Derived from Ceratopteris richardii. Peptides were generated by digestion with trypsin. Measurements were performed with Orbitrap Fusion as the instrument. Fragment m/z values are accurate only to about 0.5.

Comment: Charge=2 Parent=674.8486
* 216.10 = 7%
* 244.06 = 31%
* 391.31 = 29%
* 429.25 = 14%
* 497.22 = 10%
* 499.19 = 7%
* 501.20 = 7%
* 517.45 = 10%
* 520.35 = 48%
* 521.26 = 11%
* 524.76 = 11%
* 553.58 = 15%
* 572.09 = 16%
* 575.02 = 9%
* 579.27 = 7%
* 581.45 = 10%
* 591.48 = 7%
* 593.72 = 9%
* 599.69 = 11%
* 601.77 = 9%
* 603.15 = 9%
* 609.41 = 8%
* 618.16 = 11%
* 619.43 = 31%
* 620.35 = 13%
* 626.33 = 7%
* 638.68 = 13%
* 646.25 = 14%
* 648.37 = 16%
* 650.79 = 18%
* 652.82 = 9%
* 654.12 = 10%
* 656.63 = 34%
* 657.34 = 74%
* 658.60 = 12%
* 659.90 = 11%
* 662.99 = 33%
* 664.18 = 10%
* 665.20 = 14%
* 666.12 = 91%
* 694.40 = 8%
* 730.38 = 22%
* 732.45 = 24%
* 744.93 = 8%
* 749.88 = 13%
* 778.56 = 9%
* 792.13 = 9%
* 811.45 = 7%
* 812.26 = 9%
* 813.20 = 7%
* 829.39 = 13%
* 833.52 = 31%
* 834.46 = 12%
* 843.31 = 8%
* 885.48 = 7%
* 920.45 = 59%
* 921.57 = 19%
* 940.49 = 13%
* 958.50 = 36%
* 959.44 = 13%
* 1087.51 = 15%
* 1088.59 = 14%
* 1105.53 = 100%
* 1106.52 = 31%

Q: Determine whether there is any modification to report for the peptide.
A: No, nothing to report.

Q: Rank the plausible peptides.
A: GWGQSTLVEFPK (99%)

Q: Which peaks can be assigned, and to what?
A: 216.10 [a2], 244.06 [b2 or y2], 391.31 [y3], 429.25 [b4], 499.19 [b5-17], 520.35 [y4], 521.26 [y4 13C], 524.76 [y9^2+], 553.58 [y10^2+], 619.43 [y5], 620.35 [y5 13C], 666.12 [p-18^2+], 730.38 [b7], 732.45 [y6], 811.45 [b8-18], 829.39 [b8], 833.52 [y7], 834.46 [y7 13C], 920.45 [y8], 921.57 [y8 13C], 940.49 [b9-18], 958.50 [b9], 959.44 [b9 13C], 1087.51 [b10-18], 1105.53 [y10 or b10]

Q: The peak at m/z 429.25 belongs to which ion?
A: The signal at m/z 429.25 is annotated b4: the first 4 residues (GWGQ), charge 1+.